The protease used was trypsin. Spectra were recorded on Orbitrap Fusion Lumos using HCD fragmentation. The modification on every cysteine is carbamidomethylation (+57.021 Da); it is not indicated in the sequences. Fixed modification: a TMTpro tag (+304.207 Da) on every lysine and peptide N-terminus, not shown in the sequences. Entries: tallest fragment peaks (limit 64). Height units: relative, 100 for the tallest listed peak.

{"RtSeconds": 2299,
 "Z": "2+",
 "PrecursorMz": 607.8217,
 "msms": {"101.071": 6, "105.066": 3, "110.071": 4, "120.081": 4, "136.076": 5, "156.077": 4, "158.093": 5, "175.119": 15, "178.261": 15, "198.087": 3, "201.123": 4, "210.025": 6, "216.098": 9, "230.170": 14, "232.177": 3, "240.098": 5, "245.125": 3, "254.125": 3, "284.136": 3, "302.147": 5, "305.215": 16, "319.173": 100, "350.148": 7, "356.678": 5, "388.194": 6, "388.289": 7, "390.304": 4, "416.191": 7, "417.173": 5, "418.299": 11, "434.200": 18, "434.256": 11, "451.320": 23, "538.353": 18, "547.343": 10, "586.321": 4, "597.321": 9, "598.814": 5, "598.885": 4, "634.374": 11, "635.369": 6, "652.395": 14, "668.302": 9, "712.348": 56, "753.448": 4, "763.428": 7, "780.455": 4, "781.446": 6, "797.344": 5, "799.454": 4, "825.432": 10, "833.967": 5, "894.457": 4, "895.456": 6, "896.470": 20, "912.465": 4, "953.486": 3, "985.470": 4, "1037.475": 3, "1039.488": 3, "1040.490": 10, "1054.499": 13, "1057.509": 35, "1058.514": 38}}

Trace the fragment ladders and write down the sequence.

With a charge of 2+, the precursor at m/z 607.8217 amounts to 1213.629 Da as a neutral molecule.

The y series goes from the C-terminus, and its starting value is water plus a proton (19.018):
y1 175.119: +156.101 = R
y3 319.173: +144.054 = perhaps G + S (order unknown)
y4 434.200: +115.027 = possibly D
y6 668.302: +234.102 = perhaps A + Y, or F + S, or H + P (order unknown)
y7 797.344: +129.042 = E
MH+ minus the last y ion: 417.29 = L/I with the terminal +304.21

b ladder (N-terminus first), start = proton (1.007):
b1 418.299: +417.292 = L/I with the terminal +304.21
b2 547.343: +129.044 = E
b3 634.374: +87.031 = S
b4 781.446: +147.072 = F
b5 896.470: +115.024 = possibly D
b6 953.486: +57.016 = G
What is left from the last b ion to MH+ less water: 243.14 = perhaps R + S (order unknown)

Joining the ladders at b 953.486 and y 175.119: 87.04 = S

Partial sequence: LESF<gap 115.024>GSR. L = Leu or Ile.

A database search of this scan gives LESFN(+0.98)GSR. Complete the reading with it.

- N(+0.98): calculated 115.027, observed 115.024
The peptide's calculated mass is 1213.626 Da.

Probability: 99%
Peak labels: {"120.081": "imm F", "158.093": "y1-NH3", "175.119": "y1", "245.125": "y2-NH3", "302.147": "y3-NH3", "305.215": "tag ion", "319.173": "y3", "390.304": "a1", "416.191": "y4-H2O", "417.173": "y4-NH3", "418.299": "b1", "434.200": "y4", "547.343": "b2", "598.814": "prec-H2O²⁺", "634.374": "b3", "668.302": "y6", "753.448": "a4", "763.428": "b4-H2O", "781.446": "b4", "797.344": "y7", "896.470": "b5", "953.486": "b6"}